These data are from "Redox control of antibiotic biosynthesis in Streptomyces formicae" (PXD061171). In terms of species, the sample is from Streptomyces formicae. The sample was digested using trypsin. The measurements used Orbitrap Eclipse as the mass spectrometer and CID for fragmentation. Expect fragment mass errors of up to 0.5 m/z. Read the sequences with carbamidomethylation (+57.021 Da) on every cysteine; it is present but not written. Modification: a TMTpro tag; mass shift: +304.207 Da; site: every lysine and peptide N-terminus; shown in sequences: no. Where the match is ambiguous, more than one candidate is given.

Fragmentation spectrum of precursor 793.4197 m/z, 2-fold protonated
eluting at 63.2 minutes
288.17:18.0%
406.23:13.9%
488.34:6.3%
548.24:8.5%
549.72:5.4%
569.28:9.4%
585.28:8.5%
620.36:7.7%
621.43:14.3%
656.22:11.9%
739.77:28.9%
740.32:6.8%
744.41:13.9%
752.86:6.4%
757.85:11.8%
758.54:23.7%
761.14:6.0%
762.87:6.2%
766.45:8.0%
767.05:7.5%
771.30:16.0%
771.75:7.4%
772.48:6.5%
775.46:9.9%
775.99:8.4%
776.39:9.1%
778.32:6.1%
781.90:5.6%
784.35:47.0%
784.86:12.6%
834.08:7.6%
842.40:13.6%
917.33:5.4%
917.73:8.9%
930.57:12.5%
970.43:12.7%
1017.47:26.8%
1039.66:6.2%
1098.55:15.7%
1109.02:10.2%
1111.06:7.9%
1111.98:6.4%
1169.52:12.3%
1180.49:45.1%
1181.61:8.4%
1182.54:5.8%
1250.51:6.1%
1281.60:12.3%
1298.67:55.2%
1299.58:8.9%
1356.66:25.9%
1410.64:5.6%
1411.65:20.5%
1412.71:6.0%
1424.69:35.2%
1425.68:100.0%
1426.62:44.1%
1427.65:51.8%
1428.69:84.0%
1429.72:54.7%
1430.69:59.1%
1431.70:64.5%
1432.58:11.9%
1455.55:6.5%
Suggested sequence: TYSWQQAELR
Posterior probability: 0.99
Modifications: only the fixed ones | Calculated monoisotopic mass: 1584.8221 Da | Cleavages seen: 9 of 9 | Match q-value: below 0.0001 | Source protein: DUF262 domain-containing protein (KY5_6031, A0A291QH59) | Organism: Streptomyces formicae | Order taken from the database: none
Assigned peaks: 288.17 y2, 406.23 b1, 488.34 y4, 569.28 b2, 656.22 b3, 744.41 y6, 784.35 precursor-H2O++, 842.40 b4, 930.57 y7, 970.43 b5, 1017.47 y8, 1098.55 b6, 1169.52 b7, 1180.49 y9, 1181.61 y9 isotope, 1281.60 b8-NH3, 1298.67 b8, 1299.58 b8 isotope, 1411.65 b9, 1412.71 b9 isotope